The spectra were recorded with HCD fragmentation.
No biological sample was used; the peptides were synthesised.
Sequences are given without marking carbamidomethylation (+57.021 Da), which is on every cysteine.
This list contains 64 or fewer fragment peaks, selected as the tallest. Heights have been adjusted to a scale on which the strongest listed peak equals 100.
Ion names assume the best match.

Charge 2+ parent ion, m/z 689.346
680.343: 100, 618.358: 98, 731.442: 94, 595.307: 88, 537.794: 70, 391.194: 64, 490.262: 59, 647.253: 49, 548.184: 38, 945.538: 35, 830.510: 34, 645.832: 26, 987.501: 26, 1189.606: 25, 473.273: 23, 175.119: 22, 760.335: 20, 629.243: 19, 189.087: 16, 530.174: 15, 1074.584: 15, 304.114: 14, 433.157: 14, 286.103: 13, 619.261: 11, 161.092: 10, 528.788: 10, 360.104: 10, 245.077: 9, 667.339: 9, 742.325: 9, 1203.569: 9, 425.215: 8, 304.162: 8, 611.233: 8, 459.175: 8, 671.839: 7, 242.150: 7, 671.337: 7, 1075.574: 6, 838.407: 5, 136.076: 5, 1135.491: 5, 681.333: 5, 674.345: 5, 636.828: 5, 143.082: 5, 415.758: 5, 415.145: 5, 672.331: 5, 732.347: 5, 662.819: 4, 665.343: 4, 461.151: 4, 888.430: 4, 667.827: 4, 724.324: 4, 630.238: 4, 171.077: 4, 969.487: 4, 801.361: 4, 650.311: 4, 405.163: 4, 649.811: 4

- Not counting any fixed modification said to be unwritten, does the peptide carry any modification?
  Nope.

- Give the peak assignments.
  [(175.119, "y1"), (304.162, "y2"), (391.194, "y3"), (490.262, "y4"), (618.358, "y5"), (731.442, "y6"), (830.510, "y7"), (415.758, "y7(2+)"), (945.538, "y8"), (473.273, "y8(2+)"), (1074.584, "y9"), (537.794, "y9(2+)"), (1189.606, "y10"), (595.307, "y10(2+)"), (645.832, "y11(2+)"), (189.087, "b2"), (304.114, "b3"), (433.157, "b4"), (548.184, "b5"), (647.253, "b6"), (760.335, "b7"), (888.430, "b8"), (987.501, "b9"), (1203.569, "b11"), (528.788, "y9-H2O(2+)"), (636.828, "y11-H2O(2+)"), (171.077, "b2-H2O"), (286.103, "b3-H2O"), (415.145, "b4-H2O"), (530.174, "b5-H2O"), (629.243, "b6-H2O"), (742.325, "b7-H2O"), (969.487, "b9-H2O"), (161.092, "a2"), (405.163, "a4"), (619.261, "a6"), (680.343, "p-H2O(2+)"), (245.077, "internal DE"), (360.104, "internal DED"), (459.175, "internal DEDV"), (461.151, "internal TDED")]

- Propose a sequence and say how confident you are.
  STDEDVIKVSER - very high, 99%